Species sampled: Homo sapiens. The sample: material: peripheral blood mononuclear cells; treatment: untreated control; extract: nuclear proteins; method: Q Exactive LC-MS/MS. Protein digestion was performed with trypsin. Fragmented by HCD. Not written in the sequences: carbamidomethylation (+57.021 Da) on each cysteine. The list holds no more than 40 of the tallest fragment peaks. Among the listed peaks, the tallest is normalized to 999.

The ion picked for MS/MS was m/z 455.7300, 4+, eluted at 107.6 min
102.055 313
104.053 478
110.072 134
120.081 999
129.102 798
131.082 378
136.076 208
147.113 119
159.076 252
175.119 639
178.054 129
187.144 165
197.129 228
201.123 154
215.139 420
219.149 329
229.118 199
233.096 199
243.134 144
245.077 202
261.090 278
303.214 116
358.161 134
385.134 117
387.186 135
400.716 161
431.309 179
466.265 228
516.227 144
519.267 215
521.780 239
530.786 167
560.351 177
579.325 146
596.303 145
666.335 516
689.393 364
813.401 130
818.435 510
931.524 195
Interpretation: SALDEIMEIEEEKKR
ID confidence: 90%
Molecular formula: C76H130N20O29S | Calculated monoisotopic mass: 1818.9033 Da | Explained intensity: 61% | Bonds covered: 12 of 14 | Precursor neutral mass: 1818.891 Da
Identified fragments: 175.119 = y1 +R, 303.214 = y2 +K, 431.309 = y3 +K, 560.351 = y4 +E, 689.393 = y5 +E, 818.435 = y6 +E, 931.524 = y7 +I, 466.265 = y7²⁺, 530.786 = y8²⁺ +E, 596.303 = y9²⁺ +M, 159.076 = b2 +SA, 387.186 = b4 +LD, 516.227 = b5 +E, 400.716 = y6-H2O²⁺, 521.780 = y8-H2O²⁺, 131.082 = a2, 201.123 = int. LD-CO, 215.139 = int. EI-CO, 229.118 = int. LD, 233.096 = int. ME-CO, 243.134 = int. EI, 245.077 = int. DE, 261.090 = int. ME, 358.161 = int. LDE, 102.055 = imm E, 104.053 = imm M